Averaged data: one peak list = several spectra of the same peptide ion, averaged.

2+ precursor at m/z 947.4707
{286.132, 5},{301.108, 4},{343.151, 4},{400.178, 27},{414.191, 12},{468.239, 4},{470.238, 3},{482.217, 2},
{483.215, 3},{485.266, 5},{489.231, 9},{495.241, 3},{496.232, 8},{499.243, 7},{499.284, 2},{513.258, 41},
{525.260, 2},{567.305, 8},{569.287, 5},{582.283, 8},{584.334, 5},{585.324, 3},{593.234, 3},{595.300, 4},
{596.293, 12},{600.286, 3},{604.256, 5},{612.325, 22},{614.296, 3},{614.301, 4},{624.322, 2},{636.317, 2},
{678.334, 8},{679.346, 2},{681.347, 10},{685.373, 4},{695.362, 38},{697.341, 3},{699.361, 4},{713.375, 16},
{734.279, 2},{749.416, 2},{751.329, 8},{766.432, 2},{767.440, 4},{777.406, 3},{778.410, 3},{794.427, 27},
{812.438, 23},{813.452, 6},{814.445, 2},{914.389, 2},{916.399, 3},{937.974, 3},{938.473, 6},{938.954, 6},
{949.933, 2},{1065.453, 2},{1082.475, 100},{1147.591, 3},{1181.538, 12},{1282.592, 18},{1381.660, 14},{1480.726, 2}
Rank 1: INDAVVTVPAYFN[+0.9840]DAQR, highly likely
Share of listed intensity explained: 79% | Cleavages seen: 10 of 16 | Order not shown by the fragments: I1-D3, P9-A10, D14-R17
Peak labels: 1082.475: y9; 513.258: b5; 695.362: b7-18; 400.178: int. NDAV; 794.427: b8-18; 812.438: b8; 612.325: b6; 1282.592: y11; 713.375: b7; 1381.660: y12; 414.191: b4; 1181.538: y10; 489.231: y4; 751.329: y6; 582.283: y10-18^2; 496.232: b5-17; 938.954: parent-17^2; 813.452: b8+i; 938.473: parent-18^2; 584.334: a6; 286.132: int. DAV; 604.256: y5; 485.266: a5; 301.108: int. NDA; 595.300: b6-17; 685.373: a7; 343.151: b3; 495.241: b5-18; 914.389: y7; 814.445: b8+2i; 734.279: y6-17; 1065.453: y9-17; 1480.726: y13

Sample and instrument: The specimen is from Zea mays. Frag. method: CID.